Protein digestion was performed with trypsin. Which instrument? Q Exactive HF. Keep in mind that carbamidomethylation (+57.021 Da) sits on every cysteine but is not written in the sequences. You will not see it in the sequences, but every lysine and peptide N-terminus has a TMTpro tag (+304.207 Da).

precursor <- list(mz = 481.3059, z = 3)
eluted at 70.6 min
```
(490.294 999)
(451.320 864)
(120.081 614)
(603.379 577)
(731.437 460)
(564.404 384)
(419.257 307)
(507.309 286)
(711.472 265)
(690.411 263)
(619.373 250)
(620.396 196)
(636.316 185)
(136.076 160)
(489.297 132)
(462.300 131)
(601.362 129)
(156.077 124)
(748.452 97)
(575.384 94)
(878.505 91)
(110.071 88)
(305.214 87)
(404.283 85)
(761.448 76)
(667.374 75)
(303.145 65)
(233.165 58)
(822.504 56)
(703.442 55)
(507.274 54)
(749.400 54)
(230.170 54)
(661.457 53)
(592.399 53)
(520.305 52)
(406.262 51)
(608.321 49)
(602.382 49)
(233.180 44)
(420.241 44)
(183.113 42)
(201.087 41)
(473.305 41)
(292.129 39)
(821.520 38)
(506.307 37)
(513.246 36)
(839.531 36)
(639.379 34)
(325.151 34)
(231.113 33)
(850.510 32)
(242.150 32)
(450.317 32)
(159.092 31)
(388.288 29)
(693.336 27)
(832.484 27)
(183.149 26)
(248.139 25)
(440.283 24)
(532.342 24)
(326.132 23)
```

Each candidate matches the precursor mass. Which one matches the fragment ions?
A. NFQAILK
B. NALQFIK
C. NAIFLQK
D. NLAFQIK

Option: B; peptide: NALQFIK.

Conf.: 0.99
Annotation:
  120.081 immonium F
  242.150 internal LQ
  305.214 tag ion
  419.257 b1
  451.320 y1
  462.300 a2
  490.294 b2
  564.404 y2
  575.384 a3
  603.379 b3
  703.442 a4
  711.472 y3
  731.437 b4
  821.520 y4-H2O
  822.504 y4-NH3
  839.531 y4
  850.510 a5
  878.505 b5